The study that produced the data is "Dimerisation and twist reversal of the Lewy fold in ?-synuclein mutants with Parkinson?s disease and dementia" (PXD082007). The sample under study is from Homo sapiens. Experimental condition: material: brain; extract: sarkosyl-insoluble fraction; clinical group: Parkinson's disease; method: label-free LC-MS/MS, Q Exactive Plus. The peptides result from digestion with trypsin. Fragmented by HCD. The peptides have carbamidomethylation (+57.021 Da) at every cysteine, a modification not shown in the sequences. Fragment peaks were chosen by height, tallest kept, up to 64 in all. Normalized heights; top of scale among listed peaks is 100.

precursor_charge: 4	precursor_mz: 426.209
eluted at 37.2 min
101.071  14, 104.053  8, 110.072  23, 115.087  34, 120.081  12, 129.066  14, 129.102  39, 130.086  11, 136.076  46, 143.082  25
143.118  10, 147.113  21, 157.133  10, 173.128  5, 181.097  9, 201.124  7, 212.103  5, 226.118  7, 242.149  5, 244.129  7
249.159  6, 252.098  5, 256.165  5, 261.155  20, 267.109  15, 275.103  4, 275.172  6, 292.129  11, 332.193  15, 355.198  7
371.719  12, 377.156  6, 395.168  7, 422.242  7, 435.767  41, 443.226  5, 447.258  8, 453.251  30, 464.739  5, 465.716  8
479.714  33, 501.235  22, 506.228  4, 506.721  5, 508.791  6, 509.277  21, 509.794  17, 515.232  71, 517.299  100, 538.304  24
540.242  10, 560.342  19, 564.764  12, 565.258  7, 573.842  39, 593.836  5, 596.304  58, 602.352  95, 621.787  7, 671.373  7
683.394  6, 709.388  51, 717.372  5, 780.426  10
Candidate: HEQMFREAVNQANK
Confidence in the match: 0.99
PTMs: none | Matched intensity: 29% | Bond coverage: 9 of 13 | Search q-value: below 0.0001 | From protein: Glutamate receptor ionotropic, NMDA 1 (GRIN1, Q05586) | Protein positions: 38-51 | Observed mass: 1700.807 Da
Fragment matches: [(147.113, "y1"), (261.155, "y2"), (332.193, "y3"), (267.109, "b2"), (395.168, "b3"), (479.714, "b7^2"), (515.232, "b8^2"), (564.764, "b9^2"), (621.787, "b10^2"), (129.102, "y1-18"), (130.086, "y1-17"), (244.129, "y2-17"), (443.226, "y4-17"), (377.156, "b3-18"), (506.228, "b8-18^2"), (506.721, "b8-17^2"), (101.071, "Imm-Q"), (104.053, "Imm-M"), (110.072, "Imm-H"), (120.081, "Imm-F")]
Further peaks fit a co-eluting peptide: AALSSFQK/2 at m/z 426.23, with b2 143.082, b3 256.165, y2 275.172, y3 422.242, y5 596.304, y6 709.388, y7 780.426